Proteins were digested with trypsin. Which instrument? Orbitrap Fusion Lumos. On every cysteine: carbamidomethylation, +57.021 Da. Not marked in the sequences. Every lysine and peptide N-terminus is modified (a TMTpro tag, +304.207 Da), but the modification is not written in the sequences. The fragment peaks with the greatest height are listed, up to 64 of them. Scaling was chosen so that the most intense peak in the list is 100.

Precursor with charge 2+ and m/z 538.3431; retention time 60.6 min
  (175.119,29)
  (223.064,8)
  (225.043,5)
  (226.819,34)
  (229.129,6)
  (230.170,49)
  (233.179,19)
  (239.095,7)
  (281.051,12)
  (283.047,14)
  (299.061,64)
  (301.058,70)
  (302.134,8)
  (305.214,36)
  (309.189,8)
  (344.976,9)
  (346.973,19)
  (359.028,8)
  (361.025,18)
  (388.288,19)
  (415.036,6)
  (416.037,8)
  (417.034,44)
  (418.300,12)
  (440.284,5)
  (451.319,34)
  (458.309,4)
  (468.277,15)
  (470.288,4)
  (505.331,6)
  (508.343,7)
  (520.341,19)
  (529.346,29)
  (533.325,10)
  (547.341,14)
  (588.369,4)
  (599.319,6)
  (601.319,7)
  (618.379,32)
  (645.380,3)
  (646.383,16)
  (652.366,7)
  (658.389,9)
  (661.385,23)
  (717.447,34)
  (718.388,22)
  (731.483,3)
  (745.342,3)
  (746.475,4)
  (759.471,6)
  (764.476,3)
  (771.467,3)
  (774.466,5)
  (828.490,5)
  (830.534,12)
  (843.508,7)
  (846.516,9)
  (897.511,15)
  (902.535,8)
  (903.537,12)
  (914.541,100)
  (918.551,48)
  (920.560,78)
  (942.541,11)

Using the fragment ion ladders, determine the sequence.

Neutral mass 1074.672 Da (precursor m/z 538.3431, 2+).

y ions, from the C-terminus, starting at water plus a proton (19.018):
y1 175.119: +156.101 = R
y ion 458.309: +283.190 = a gap, not read here
y ion 529.346: +71.037 = A
y ion 658.389: +129.043 = E
How far from the last y ion to MH+? 417.29 = L/I with the terminal +304.21

b ions in order from the N-terminus, measured from a proton (1.007):
b1 418.300: +417.293 = L/I with the terminal +304.21
b2 547.341: +129.041 = E
b3 618.379: +71.038 = A
b4 717.447: +99.068 = V
b5 830.534: +113.087 = L/I
What remains between the final b ion and the whole peptide (MH+, less water)? 227.13 = a gap that fits A + R, or L/I + N, or Q + V (order open)

From b 830.534, y 175.119 and the neutral mass: 71.03 = A

Matched peptide: IEAVIAR. Calculated mass: 1074.672 Da. Note that the steps do not separate L from I.

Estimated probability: 0.90
Runners-up: IEAVLAR, 0.05
Labelled peaks (first sequence): 175.12 y1+; 458.31 y4+; 529.35 y5+; 658.39 y6+; 418.30 b1+; 547.34 b2+; 618.38 b3+; 717.45 b4+; 830.53 b5+; 229.13 y2-NH3+; 305.21 tag ion